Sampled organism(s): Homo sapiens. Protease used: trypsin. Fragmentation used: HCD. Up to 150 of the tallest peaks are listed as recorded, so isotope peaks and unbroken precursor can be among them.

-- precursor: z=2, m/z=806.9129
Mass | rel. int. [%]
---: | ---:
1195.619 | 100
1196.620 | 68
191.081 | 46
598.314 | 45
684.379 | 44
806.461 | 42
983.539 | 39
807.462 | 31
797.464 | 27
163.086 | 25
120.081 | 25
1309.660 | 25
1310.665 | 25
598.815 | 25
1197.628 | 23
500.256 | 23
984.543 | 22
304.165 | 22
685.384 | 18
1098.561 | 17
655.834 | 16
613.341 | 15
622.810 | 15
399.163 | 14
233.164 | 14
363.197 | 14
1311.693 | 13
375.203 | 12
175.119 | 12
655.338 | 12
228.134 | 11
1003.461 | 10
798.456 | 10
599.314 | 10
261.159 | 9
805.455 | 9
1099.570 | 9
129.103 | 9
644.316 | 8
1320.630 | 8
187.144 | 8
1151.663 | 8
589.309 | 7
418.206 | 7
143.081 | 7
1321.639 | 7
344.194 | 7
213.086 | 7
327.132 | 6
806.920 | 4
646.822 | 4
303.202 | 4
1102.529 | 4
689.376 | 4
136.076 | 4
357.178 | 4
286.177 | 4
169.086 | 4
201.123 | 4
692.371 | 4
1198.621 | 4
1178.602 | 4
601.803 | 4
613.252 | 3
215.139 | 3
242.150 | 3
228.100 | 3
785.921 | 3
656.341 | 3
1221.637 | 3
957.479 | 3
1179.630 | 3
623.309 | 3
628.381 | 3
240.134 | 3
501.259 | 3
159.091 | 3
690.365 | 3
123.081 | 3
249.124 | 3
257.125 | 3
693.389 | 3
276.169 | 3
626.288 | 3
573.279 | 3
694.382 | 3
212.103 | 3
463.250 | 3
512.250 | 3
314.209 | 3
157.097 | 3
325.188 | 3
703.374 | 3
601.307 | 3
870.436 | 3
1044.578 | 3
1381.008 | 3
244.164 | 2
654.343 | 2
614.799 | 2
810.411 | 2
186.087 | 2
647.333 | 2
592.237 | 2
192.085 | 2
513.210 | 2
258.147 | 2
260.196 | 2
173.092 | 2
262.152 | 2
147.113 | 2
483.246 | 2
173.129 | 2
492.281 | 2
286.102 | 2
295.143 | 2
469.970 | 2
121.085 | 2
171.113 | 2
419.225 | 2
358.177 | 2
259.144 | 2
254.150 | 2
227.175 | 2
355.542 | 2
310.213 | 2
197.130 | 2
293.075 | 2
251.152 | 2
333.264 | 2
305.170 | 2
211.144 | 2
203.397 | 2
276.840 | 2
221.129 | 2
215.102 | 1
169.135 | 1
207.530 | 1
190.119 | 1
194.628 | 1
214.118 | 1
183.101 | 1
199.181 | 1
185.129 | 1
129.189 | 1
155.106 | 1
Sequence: (carb)-FINPDWIALHTSR
Match confidence: 99%
PTMs: carbamylation on the N-terminus
Chemical formula: C74H109N21O20
Calculated monoisotopic mass: 1611.8158 Da
Bond coverage: 12 of 12
Organism: Homo sapiens
Observed mass: 1611.811 Da
Stretches of unproven order: none
Ions assigned: 120.081 is immonium F, 121.085 is immonium F iso1, 159.091 is immonium W, 163.086 is a1, 175.119 is y1, 185.129 is int. IA, 191.081 is b1, 192.085 is b1 iso1, 212.103 is int. NP, 213.086 is int. PD, 228.134 is int. IN, 262.152 is y2, 276.169 is a2, 304.165 is b2, 305.170 is b2 iso1, 325.188 is int. INP, 363.197 is y3, 399.163 is int. PDW, 418.206 is b3, 500.256 is y4, 501.259 is y4 iso1, 512.250 is int. PDWI, 513.210 is int. NPDW, 589.309 is y10-H2O²⁺, 598.314 is y10²⁺, 598.815 is y10²⁺ iso1, 599.314 is y10²⁺ iso2, 613.341 is y5, 646.822 is y11-NH3²⁺, 655.338 is y11²⁺, 655.834 is y11²⁺ iso1, 656.341 is y11²⁺ iso2, 684.379 is y6, 685.384 is y6 iso1, 797.464 is y7, 983.539 is y8, 984.543 is y8 iso1, 1098.561 is y9, 1099.570 is y9 iso1, 1178.602 is y10-NH3, 1195.619 is y10, 1196.620 is y10 iso1, 1197.628 is y10 iso2, 1198.621 is y10 iso3, 1309.660 is y11, 1310.665 is y11 iso1